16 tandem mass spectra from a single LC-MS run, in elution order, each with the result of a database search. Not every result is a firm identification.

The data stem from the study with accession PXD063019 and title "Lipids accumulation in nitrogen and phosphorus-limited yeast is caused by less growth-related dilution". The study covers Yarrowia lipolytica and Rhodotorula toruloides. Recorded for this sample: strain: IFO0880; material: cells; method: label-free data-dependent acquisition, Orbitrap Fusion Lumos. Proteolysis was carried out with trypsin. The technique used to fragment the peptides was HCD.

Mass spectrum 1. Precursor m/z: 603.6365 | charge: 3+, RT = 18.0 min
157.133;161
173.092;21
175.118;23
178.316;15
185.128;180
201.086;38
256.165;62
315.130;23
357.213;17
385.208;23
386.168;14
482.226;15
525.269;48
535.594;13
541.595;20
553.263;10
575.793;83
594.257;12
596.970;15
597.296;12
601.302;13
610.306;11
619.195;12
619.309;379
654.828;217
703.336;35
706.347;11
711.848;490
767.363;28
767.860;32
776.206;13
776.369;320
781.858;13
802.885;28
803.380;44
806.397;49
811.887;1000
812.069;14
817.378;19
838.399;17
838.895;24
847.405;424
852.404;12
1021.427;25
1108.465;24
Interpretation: LAAENASTSRPTTSSSAR via the M+2 peak (confidence 99%)
Identified fragments:
157.133;161 a2
173.092;21 internal-AE-CO
175.118;23 y1
178.316;15 none
185.128;180 b2
201.086;38 internal-AE
256.165;62 b3
315.130;23 internal-AEN
357.213;17 a4
385.208;23 b4
386.168;14 internal-AAEN
482.226;15 b5-NH3
525.269;48 y10++
535.594;13 none
541.595;20 y16+++
553.263;10 b6-NH3
575.793;83 y11++
594.257;12 none
596.970;15 prec-H2O+++
597.296;12 prec-NH3+++
601.302;13 none
610.306;11 y12-H2O++
619.195;12 none
619.309;379 y12++
654.828;217 y13++
703.336;35 y14-NH3++
706.347;11 none
711.848;490 y14++
767.363;28 y15-H2O++
767.860;32 y15-NH3++
776.206;13 none
776.369;320 y15++
781.858;13 none
802.885;28 y16-H2O++
803.380;44 y16-NH3++
806.397;49 y8
811.887;1000 y16++
812.069;14 none
817.378;19 none
838.399;17 y17-H2O++
838.895;24 y17-NH3++
847.405;424 y17++
852.404;12 none
1021.427;25 none
1108.465;24 none

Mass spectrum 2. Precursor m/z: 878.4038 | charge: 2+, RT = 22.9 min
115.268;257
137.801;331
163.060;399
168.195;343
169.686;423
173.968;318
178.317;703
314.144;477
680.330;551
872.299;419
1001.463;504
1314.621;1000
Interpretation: GQQQGQQSAYGGYANAK (confidence 90%)
Identified fragments:
115.268;257 none
137.801;331 none
163.060;399 none
168.195;343 none
169.686;423 none
173.968;318 none
178.317;703 none
314.144;477 b3
680.330;551 y7
872.299;419 none
1001.463;504 y10
1314.621;1000 y13

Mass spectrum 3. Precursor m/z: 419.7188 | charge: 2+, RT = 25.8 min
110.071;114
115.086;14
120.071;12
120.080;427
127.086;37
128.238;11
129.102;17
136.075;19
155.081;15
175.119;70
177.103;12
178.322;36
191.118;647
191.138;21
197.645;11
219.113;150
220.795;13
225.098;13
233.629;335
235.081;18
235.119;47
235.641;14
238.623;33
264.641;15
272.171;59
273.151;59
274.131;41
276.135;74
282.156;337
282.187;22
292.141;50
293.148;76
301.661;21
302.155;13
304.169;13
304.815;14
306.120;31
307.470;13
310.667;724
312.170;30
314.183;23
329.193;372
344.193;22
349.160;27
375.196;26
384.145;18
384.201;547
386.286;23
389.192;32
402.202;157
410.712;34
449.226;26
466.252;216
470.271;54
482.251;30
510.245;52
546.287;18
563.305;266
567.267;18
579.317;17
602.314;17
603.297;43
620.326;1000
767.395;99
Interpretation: AFGPHGPR (confidence 99%)
Identified fragments:
110.071;114 immonium H
115.086;14 none
120.071;12 none
120.080;427 immonium F
127.086;37 internal-GP-CO
128.238;11 none
129.102;17 none
136.075;19 none
155.081;15 internal-GP
175.119;70 y1
177.103;12 none
178.322;36 none
191.118;647 a2
191.138;21 none
197.645;11 none
219.113;150 b2
220.795;13 none
225.098;13 none
233.629;335 y4++
235.081;18 none
235.119;47 internal-PH
235.641;14 none
238.623;33 none
264.641;15 none
272.171;59 y2
273.151;59 none
274.131;41 none
276.135;74 b3
282.156;337 y5++
282.187;22 none
292.141;50 internal-GPH
293.148;76 none
301.661;21 none
302.155;13 y6-NH3++
304.169;13 none
304.815;14 none
306.120;31 none
307.470;13 none
310.667;724 y6++
312.170;30 y3-NH3
314.183;23 none
329.193;372 y3
344.193;22 none
349.160;27 internal-GPHG
375.196;26 none
384.145;18 none
384.201;547 y7++
386.286;23 none
389.192;32 internal-PHGP
402.202;157 none
410.712;34 prec-H2O++
449.226;26 y4-NH3
466.252;216 y4
470.271;54 none
482.251;30 a5
510.245;52 b5
546.287;18 none
563.305;266 y5
567.267;18 b6
579.317;17 none
602.314;17 none
603.297;43 y6-NH3
620.326;1000 y6
767.395;99 y7

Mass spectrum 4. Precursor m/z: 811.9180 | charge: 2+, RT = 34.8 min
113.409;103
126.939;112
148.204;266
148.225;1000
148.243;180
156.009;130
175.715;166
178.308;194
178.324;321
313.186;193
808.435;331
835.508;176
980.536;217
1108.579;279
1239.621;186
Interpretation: IAQAMQATPQELGHK (confidence 90%)
Identified fragments:
113.409;103 none
126.939;112 none
148.204;266 none
148.225;1000 none
148.243;180 none
156.009;130 none
175.715;166 none
178.308;194 none
178.324;321 none
313.186;193 b3
808.435;331 y7
835.508;176 none
980.536;217 none
1108.579;279 y10
1239.621;186 y11

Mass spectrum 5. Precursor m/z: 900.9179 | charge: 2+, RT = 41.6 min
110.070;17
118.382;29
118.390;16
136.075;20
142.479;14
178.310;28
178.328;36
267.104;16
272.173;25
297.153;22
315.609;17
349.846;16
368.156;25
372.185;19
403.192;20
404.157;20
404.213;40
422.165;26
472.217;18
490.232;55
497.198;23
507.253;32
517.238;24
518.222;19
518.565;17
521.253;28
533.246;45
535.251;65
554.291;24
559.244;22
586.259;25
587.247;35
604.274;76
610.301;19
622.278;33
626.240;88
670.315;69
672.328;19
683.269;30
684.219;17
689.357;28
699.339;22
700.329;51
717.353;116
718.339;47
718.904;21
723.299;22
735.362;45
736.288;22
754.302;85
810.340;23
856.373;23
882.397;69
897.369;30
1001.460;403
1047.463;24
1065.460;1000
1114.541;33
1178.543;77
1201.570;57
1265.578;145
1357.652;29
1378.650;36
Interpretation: YGSNLSIPASSSDM[Oxidation]QAR via the M+1 peak (confidence 99%)
Identified fragments:
110.070;17 none
118.382;29 none
118.390;16 none
136.075;20 immonium Y
142.479;14 none
178.310;28 none
178.328;36 none
267.104;16 none
272.173;25 none
297.153;22 none
315.609;17 none
349.846;16 none
368.156;25 none
372.185;19 internal-GSNL
403.192;20 none
404.157;20 b4-H2O
404.213;40 none
422.165;26 b4
472.217;18 none
490.232;55 none
497.198;23 none
507.253;32 a5
517.238;24 b5-H2O
518.222;19 b5-NH3
518.565;17 none
521.253;28 y4
533.246;45 none
535.251;65 b5
554.291;24 none
559.244;22 none
586.259;25 none
587.247;35 none
604.274;76 b6-H2O
610.301;19 none
622.278;33 b6
626.240;88 none
670.315;69 none
672.328;19 none
683.269;30 none
684.219;17 none
689.357;28 none
699.339;22 none
700.329;51 none
717.353;116 b7-H2O
718.339;47 b7-NH3
718.904;21 none
723.299;22 y6
735.362;45 b7
736.288;22 none
754.302;85 none
810.340;23 y7
856.373;23 none
882.397;69 none
897.369;30 y8
1001.460;403 y10-CH4SO
1047.463;24 y10-H2O
1065.460;1000 y10
1114.541;33 y11-CH4SO
1178.543;77 y11
1201.570;57 y12-CH4SO
1265.578;145 y12
1357.652;29 none
1378.650;36 y13

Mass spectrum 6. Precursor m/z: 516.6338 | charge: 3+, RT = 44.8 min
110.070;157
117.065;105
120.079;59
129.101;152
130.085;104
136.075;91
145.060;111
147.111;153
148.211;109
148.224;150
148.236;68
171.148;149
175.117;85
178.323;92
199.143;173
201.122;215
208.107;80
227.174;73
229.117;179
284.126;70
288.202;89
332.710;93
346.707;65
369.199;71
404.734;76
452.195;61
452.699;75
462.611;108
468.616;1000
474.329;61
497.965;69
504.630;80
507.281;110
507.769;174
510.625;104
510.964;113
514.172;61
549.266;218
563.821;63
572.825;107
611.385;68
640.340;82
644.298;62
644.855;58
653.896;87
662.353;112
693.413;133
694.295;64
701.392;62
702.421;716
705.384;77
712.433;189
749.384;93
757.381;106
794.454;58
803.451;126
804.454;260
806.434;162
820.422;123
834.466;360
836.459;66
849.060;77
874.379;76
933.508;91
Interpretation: GSPIREPVTHTLLK (confidence 99%)
Identified fragments:
110.070;157 immonium H
117.065;105 a2
120.079;59 none
129.101;152 y1-H2O
130.085;104 y1-NH3
136.075;91 none
145.060;111 b2
147.111;153 y1
148.211;109 none
148.224;150 none
148.236;68 none
171.148;149 none
175.117;85 none
178.323;92 none
199.143;173 none
201.122;215 none
208.107;80 none
227.174;73 none
229.117;179 none
284.126;70 none
288.202;89 none
332.710;93 none
346.707;65 none
369.199;71 b7++
404.734;76 none
452.195;61 none
452.699;75 none
462.611;108 none
468.616;1000 y12+++
474.329;61 y4
497.965;69 none
504.630;80 none
507.281;110 none
507.769;174 none
510.625;104 prec-H2O+++
510.964;113 prec-NH3+++
514.172;61 none
549.266;218 none
563.821;63 none
572.825;107 none
611.385;68 y5
640.340;82 b6
644.298;62 none
644.855;58 b12++
653.896;87 y11++
662.353;112 none
693.413;133 y12-H2O++
694.295;64 none
701.392;62 b13++
702.421;716 y12++
705.384;77 none
712.433;189 y6
749.384;93 none
757.381;106 none
794.454;58 none
803.451;126 none
804.454;260 none
806.434;162 none
820.422;123 none
834.466;360 none
836.459;66 b8
849.060;77 none
874.379;76 none
933.508;91 none

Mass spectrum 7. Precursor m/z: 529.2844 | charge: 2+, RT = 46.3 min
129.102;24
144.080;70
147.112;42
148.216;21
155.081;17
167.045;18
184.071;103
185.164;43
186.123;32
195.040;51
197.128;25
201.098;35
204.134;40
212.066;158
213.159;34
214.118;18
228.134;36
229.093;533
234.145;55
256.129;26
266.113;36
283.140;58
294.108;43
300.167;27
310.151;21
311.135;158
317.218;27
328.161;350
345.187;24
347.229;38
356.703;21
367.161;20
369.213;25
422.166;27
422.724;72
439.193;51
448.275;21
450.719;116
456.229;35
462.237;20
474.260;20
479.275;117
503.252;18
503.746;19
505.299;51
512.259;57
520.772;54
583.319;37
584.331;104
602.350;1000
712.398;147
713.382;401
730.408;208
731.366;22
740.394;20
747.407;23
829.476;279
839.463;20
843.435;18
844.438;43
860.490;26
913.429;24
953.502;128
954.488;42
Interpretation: NNVQPGTLSK (confidence 99%)
Identified fragments:
129.102;24 y1-H2O
144.080;70 none
147.112;42 y1
148.216;21 none
155.081;17 internal-PG
167.045;18 none
184.071;103 none
185.164;43 none
186.123;32 internal-NV-CO
195.040;51 none
197.128;25 none
201.098;35 a2
204.134;40 none
212.066;158 b2-NH3
213.159;34 none
214.118;18 internal-NV
228.134;36 internal-VQ
229.093;533 b2
234.145;55 y2
256.129;26 internal-PGT
266.113;36 none
283.140;58 internal-QPG
294.108;43 none
300.167;27 a3
310.151;21 b3-H2O
311.135;158 b3-NH3
317.218;27 none
328.161;350 b3
345.187;24 none
347.229;38 y3
356.703;21 y7-H2O++
367.161;20 none
369.213;25 internal-PGTL
422.166;27 none
422.724;72 none
439.193;51 b4-NH3
448.275;21 y4
450.719;116 none
456.229;35 none
462.237;20 none
474.260;20 none
479.275;117 none
503.252;18 none
503.746;19 none
505.299;51 y5
512.259;57 none
520.772;54 prec-NH3++
583.319;37 none
584.331;104 none
602.350;1000 y6
712.398;147 y7-H2O
713.382;401 y7-NH3
730.408;208 y7
731.366;22 none
740.394;20 none
747.407;23 none
829.476;279 y8
839.463;20 none
843.435;18 none
844.438;43 none
860.490;26 none
913.429;24 none
953.502;128 none
954.488;42 none

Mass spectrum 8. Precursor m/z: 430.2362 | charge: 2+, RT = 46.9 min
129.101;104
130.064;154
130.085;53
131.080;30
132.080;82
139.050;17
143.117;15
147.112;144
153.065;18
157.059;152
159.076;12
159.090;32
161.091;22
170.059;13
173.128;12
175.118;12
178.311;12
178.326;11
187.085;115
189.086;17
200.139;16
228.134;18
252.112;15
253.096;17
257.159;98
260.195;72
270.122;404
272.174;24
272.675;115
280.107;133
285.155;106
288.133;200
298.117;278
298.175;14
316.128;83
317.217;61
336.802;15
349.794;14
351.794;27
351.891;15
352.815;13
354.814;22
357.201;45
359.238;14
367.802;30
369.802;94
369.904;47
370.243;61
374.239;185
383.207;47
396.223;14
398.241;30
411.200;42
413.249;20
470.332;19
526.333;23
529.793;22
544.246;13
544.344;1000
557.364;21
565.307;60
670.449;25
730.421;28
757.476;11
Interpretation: EWIGGGLK (confidence 99%)
Identified fragments:
129.101;104 y1-H2O
130.064;154 none
130.085;53 y1-NH3
131.080;30 none
132.080;82 none
139.050;17 none
143.117;15 none
147.112;144 y1
153.065;18 none
157.059;152 none
159.076;12 none
159.090;32 immonium W
161.091;22 none
170.059;13 none
173.128;12 none
175.118;12 none
178.311;12 none
178.326;11 none
187.085;115 none
189.086;17 none
200.139;16 none
228.134;18 internal-IGG
252.112;15 none
253.096;17 none
257.159;98 none
260.195;72 y2
270.122;404 none
272.174;24 none
272.675;115 y6++
280.107;133 none
285.155;106 internal-IGGG
288.133;200 a2
298.117;278 b2-H2O
298.175;14 none
316.128;83 b2
317.217;61 y3
336.802;15 none
349.794;14 none
351.794;27 none
351.891;15 none
352.815;13 none
354.814;22 none
357.201;45 y7-NH3++
359.238;14 none
367.802;30 none
369.802;94 none
369.904;47 none
370.243;61 none
374.239;185 y4
383.207;47 none
396.223;14 none
398.241;30 none
411.200;42 b3-H2O
413.249;20 none
470.332;19 none
526.333;23 none
529.793;22 none
544.246;13 none
544.344;1000 y6
557.364;21 none
565.307;60 none
670.449;25 none
730.421;28 y7
757.476;11 none

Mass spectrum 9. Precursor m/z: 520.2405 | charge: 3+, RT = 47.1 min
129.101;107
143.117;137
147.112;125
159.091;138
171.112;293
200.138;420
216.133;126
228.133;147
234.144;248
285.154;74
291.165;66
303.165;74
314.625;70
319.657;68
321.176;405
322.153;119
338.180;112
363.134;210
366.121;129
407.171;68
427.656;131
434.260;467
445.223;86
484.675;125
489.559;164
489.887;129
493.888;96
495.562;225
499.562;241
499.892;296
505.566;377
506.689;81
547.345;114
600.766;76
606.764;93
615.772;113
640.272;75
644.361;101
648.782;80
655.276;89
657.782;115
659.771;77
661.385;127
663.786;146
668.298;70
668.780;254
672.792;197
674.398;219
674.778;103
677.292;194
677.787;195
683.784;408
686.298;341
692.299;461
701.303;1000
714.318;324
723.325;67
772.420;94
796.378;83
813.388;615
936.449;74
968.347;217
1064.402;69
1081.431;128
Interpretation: IGNTGGMNENILSSK with an aluminium ion in place of three protons (+23.958 Da); the site is not settled (confidence 90%)
Identified fragments:
129.101;107 y1-H2O
143.117;137 a2
147.112;125 y1
159.091;138 none
171.112;293 b2
200.138;420 none
216.133;126 y2-H2O
228.133;147 none
234.144;248 y2
285.154;74 b3
291.165;66 none
303.165;74 y3-H2O
314.625;70 none
319.657;68 none
321.176;405 y3
322.153;119 none
338.180;112 none
363.134;210 none
366.121;129 none
407.171;68 none
427.656;131 none
434.260;467 y4
445.223;86 none
484.675;125 none
489.559;164 none
489.887;129 none
493.888;96 none
495.562;225 none
499.562;241 none
499.892;296 none
505.566;377 none
506.689;81 none
547.345;114 y5
600.766;76 none
606.764;93 none
615.772;113 none
640.272;75 none
644.361;101 y6-NH3
648.782;80 none
655.276;89 none
657.782;115 none
659.771;77 none
661.385;127 y6
663.786;146 none
668.298;70 none
668.780;254 none
672.792;197 none
674.398;219 none
674.778;103 none
677.292;194 none
677.787;195 none
683.784;408 none
686.298;341 y13-NH3++
692.299;461 none
701.303;1000 none
714.318;324 none
723.325;67 none
772.420;94 none
796.378;83 y7-H2O
813.388;615 none
936.449;74 none
968.347;217 none
1064.402;69 none
1081.431;128 none

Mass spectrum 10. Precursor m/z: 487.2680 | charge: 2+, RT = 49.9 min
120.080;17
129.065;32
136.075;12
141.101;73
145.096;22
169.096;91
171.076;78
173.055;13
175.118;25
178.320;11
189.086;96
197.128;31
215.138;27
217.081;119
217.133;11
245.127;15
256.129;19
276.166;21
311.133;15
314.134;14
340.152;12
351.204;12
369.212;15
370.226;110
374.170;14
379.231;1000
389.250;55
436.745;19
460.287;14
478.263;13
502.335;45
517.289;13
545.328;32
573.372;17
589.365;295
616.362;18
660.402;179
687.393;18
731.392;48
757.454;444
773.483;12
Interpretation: TDPASLLTR (confidence 99%)
Identified fragments:
120.080;17 none
129.065;32 none
136.075;12 none
141.101;73 internal-PA-CO
145.096;22 none
169.096;91 internal-PA
171.076;78 none
173.055;13 none
175.118;25 y1
178.320;11 none
189.086;96 a2
197.128;31 internal-LT-H2O
215.138;27 internal-LT
217.081;119 b2
217.133;11 none
245.127;15 none
256.129;19 internal-PAS
276.166;21 y2
311.133;15 none
314.134;14 b3
340.152;12 none
351.204;12 none
369.212;15 internal-PASL
370.226;110 y7-H2O++
374.170;14 none
379.231;1000 y7++
389.250;55 y3
436.745;19 y8++
460.287;14 none
478.263;13 prec-H2O++
502.335;45 y4
517.289;13 none
545.328;32 none
573.372;17 none
589.365;295 y5
616.362;18 none
660.402;179 y6
687.393;18 none
731.392;48 none
757.454;444 y7
773.483;12 none

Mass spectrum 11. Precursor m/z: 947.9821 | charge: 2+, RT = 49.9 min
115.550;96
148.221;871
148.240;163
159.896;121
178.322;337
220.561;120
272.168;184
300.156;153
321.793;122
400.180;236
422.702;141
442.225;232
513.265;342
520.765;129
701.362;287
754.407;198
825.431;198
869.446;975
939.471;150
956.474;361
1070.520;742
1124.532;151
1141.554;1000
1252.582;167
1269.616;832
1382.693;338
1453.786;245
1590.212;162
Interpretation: AALDAALQANSPAGPSSTPR (confidence 90%)
Identified fragments:
115.550;96 none
148.221;871 none
148.240;163 none
159.896;121 none
178.322;337 none
220.561;120 none
272.168;184 y2
300.156;153 internal-ALD
321.793;122 none
400.180;236 none
422.702;141 none
442.225;232 b5
513.265;342 b6
520.765;129 none
701.362;287 y7
754.407;198 b8
825.431;198 b9
869.446;975 y9
939.471;150 b10
956.474;361 y10
1070.520;742 y11
1124.532;151 y12-NH3
1141.554;1000 y12
1252.582;167 y13-NH3
1269.616;832 y13
1382.693;338 y14
1453.786;245 none
1590.212;162 none

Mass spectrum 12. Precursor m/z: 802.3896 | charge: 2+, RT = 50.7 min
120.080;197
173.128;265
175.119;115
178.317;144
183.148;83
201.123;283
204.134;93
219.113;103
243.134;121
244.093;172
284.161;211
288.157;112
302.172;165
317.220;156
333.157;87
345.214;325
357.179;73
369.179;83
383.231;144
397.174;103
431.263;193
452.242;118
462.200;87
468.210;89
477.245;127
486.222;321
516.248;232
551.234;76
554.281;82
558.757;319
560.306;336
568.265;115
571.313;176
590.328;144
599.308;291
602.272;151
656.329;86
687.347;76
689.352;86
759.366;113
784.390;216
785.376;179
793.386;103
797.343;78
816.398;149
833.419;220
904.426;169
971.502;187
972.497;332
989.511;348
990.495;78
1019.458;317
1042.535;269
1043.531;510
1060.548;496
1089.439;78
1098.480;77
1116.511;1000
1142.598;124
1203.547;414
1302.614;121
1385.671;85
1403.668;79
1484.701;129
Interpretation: unknown

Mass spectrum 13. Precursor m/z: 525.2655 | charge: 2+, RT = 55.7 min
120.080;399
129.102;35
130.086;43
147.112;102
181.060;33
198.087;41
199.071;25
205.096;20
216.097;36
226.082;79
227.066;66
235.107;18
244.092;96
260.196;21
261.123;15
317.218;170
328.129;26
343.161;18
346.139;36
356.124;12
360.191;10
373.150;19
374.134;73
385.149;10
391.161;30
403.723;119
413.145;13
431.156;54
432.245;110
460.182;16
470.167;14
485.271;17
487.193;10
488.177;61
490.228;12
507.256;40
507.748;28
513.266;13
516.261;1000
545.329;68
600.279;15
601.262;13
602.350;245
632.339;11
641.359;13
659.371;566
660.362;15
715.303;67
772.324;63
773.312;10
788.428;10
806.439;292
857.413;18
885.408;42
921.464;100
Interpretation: QDFGGLDGLK (confidence 99%)
Identified fragments:
120.080;399 immonium F
129.102;35 y1-H2O
130.086;43 y1-NH3
147.112;102 y1
181.060;33 none
198.087;41 none
199.071;25 none
205.096;20 internal-FG
216.097;36 a2
226.082;79 b2-H2O
227.066;66 b2-NH3
235.107;18 none
244.092;96 b2
260.196;21 y2
261.123;15 none
317.218;170 y3
328.129;26 none
343.161;18 internal-GGLD
346.139;36 none
356.124;12 none
360.191;10 none
373.150;19 b3-H2O
374.134;73 b3-NH3
385.149;10 none
391.161;30 b3
403.723;119 y8++
413.145;13 none
431.156;54 b4-NH3
432.245;110 y4
460.182;16 none
470.167;14 none
485.271;17 none
487.193;10 b5-H2O
488.177;61 b5-NH3
490.228;12 none
507.256;40 none
507.748;28 none
513.266;13 none
516.261;1000 prec-H2O++
545.329;68 y5
600.279;15 b6-H2O
601.262;13 b6-NH3
602.350;245 y6
632.339;11 none
641.359;13 y7-H2O
659.371;566 y7
660.362;15 none
715.303;67 b7-H2O
772.324;63 b8-H2O
773.312;10 b8-NH3
788.428;10 y8-H2O
806.439;292 y8
857.413;18 none
885.408;42 b9-H2O
921.464;100 y9

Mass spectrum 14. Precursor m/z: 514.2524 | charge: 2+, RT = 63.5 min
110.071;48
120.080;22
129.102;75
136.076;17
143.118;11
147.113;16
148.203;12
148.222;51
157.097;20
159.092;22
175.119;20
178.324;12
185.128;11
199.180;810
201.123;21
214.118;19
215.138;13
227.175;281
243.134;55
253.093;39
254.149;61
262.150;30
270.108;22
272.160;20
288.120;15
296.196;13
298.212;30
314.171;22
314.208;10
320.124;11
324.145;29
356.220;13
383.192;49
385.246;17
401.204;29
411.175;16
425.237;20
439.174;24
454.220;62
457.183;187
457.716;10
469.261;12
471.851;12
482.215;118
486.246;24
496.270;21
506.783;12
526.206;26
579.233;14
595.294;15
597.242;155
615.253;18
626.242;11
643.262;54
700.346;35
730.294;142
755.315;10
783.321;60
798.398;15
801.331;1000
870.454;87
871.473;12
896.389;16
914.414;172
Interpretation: IIASWHDW (confidence 99%)
Identified fragments:
110.071;48 immonium H
120.080;22 none
129.102;75 none
136.076;17 none
143.118;11 none
147.113;16 none
148.203;12 none
148.222;51 none
157.097;20 none
159.092;22 immonium W
175.119;20 none
178.324;12 none
185.128;11 internal-IA
199.180;810 a2
201.123;21 none
214.118;19 none
215.138;13 none
227.175;281 b2
243.134;55 none
253.093;39 internal-HD
254.149;61 internal-IAS-H2O
262.150;30 none
270.108;22 none
272.160;20 internal-IAS
288.120;15 none
296.196;13 none
298.212;30 b3
314.171;22 none
314.208;10 none
320.124;11 y2
324.145;29 internal-WH
356.220;13 none
383.192;49 none
385.246;17 b4
401.204;29 none
411.175;16 internal-SWH
425.237;20 none
439.174;24 y3-H2O
454.220;62 none
457.183;187 y3
457.716;10 none
469.261;12 none
471.851;12 none
482.215;118 internal-ASWH
486.246;24 none
496.270;21 none
506.783;12 none
526.206;26 internal-SWHD
579.233;14 none
595.294;15 none
597.242;155 none
615.253;18 none
626.242;11 none
643.262;54 y4
700.346;35 none
730.294;142 y5
755.315;10 none
783.321;60 y6-H2O
798.398;15 none
801.331;1000 y6
870.454;87 none
871.473;12 none
896.389;16 none
914.414;172 y7

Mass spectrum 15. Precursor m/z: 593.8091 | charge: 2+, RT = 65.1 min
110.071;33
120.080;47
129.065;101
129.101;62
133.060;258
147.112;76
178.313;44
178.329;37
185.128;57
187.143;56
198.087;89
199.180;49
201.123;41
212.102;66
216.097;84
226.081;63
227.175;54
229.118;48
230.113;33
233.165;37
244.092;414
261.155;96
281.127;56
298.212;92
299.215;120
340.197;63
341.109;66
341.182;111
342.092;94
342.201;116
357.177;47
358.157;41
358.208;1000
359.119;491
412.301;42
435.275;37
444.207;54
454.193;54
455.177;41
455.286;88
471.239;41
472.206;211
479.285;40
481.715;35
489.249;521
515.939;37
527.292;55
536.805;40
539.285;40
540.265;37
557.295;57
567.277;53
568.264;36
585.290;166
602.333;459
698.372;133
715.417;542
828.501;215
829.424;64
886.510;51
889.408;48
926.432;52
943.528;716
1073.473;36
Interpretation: N[Deamidated]QDLLLMPNK (confidence 65%); alternatively NQ[Deamidated]DLLLMPNK (confidence 30%)
Identified fragments under the best match:
110.071;33 none
120.080;47 none
129.065;101 none
129.101;62 y1-H2O
133.060;258 none
147.112;76 y1
178.313;44 none
178.329;37 none
185.128;57 none
187.143;56 none
198.087;89 none
199.180;49 internal-LL-CO
201.123;41 internal-DL-CO
212.102;66 internal-PN
216.097;84 a2
226.081;63 b2-H2O
227.175;54 internal-LL
229.118;48 internal-DL
230.113;33 none
233.165;37 none
244.092;414 b2
261.155;96 y2
281.127;56 none
298.212;92 none
299.215;120 none
340.197;63 y3-H2O
341.109;66 b3-H2O
341.182;111 y3-NH3
342.092;94 b3-NH3
342.201;116 internal-DLL
357.177;47 internal-QDL
358.157;41 none
358.208;1000 y3
359.119;491 b3
412.301;42 none
435.275;37 none
444.207;54 a4
454.193;54 b4-H2O
455.177;41 b4-NH3
455.286;88 internal-DLLL
471.239;41 y4-H2O
472.206;211 b4
479.285;40 none
481.715;35 none
489.249;521 y4
515.939;37 none
527.292;55 y9-H2O++
536.805;40 none
539.285;40 none
540.265;37 none
557.295;57 a5
567.277;53 b5-H2O
568.264;36 b5-NH3
585.290;166 b5
602.333;459 y5
698.372;133 b6
715.417;542 y6
828.501;215 y7
829.424;64 none
886.510;51 none
889.408;48 none
926.432;52 none
943.528;716 y8
1073.473;36 none

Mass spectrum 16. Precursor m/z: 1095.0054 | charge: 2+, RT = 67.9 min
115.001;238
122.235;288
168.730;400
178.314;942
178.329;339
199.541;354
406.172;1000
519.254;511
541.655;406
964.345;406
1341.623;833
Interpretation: NYQILDTPSTDALSSTTSSTS (confidence 60%)
Identified fragments:
115.001;238 none
122.235;288 none
168.730;400 none
178.314;942 none
178.329;339 none
199.541;354 none
406.172;1000 b3
519.254;511 b4
541.655;406 none
964.345;406 none
1341.623;833 y14